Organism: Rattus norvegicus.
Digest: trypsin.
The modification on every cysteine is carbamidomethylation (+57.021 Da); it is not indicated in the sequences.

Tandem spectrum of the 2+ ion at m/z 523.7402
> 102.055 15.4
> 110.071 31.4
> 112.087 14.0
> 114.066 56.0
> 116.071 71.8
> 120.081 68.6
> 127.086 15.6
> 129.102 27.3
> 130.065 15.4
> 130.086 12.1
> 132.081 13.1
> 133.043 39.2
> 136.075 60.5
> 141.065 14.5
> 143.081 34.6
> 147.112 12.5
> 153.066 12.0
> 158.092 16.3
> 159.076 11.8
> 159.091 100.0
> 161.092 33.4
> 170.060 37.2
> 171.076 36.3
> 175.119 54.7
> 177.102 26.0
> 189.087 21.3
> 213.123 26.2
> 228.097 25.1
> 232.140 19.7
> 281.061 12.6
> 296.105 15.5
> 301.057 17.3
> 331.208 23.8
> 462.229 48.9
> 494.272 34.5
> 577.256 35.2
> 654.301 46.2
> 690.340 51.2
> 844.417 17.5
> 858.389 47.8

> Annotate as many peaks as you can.
y1 = 175.119, y2 = 232.140, y3 = 331.208, y4 = 494.272, y5 = 654.301, y7 = 858.389, b2 = 189.087, y1-NH3 = 158.092, b2-H2O = 171.076, b3-H2O = 228.097, a2 = 161.092, imm. R-NH3 = 112.087, imm. F = 120.081, imm. C(cam) = 133.043, imm. Y = 136.075

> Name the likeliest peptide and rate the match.
STGFCYVGR [confident, 99%]

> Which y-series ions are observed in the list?
y1, y2, y3, y4, y5 and y7.